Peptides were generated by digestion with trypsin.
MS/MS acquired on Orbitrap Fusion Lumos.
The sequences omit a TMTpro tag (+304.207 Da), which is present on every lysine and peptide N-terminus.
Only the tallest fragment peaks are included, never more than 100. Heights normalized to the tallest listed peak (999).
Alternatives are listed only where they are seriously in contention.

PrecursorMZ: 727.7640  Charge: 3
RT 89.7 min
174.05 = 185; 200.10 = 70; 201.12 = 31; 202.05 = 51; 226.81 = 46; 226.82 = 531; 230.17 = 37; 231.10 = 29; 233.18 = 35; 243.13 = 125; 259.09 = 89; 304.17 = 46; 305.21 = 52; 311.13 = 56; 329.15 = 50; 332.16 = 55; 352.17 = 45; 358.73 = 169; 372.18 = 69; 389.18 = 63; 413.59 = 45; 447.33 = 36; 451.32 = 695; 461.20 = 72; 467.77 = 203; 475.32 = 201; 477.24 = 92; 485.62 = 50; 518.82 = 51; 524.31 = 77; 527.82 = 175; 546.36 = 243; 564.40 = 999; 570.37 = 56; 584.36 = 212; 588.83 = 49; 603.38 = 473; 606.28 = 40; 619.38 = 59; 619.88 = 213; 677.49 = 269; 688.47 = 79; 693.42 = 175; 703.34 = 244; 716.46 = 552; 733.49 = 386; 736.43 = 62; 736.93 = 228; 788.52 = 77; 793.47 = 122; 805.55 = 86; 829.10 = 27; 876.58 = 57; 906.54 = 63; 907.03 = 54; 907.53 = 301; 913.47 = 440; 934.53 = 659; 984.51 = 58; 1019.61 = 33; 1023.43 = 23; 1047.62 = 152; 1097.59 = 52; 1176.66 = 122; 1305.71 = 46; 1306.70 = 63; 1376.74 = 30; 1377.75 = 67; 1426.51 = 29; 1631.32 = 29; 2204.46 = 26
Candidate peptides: {"GIAGIW[Dioxidation]LEEAQILK": "90%"}
Modifications: dioxidation on W6
Error: -0.0 ppm
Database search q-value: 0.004
Protein's organism: Bdellovibrio bacteriovorus
Neutral mass: 2180.270 Da
Order not shown by the fragments: G1-I2
Peak annotations: y(1) = 451.32; y(2) = 564.40; y(3) = 677.49; y(4) = 805.55; y(5) = 876.58; b(2) = 475.32; b(3) = 546.36; b(4) = 603.38; b(5) = 716.46; b(6) = 934.53; b(7) = 1047.62; b(8) = 1176.66; b(10) = 1376.74; y(4)-NH3 = 788.52; a(2) = 447.33; a(5) = 688.47; a(6) = 906.54; a(7) = 1019.61; internal-AQ = 200.10; internal-EE-CO = 231.10; internal-LE = 243.13; internal-EE = 259.09; internal-IW[Dioxidation]-CO = 304.17; internal-EAQ-H2O = 311.13; internal-EAQ = 329.15; internal-IW[Dioxidation] = 332.16; internal-LEE = 372.18; internal-GIW[Dioxidation] = 389.18; internal-W[Dioxidation]LE = 461.20; tag ion = 305.21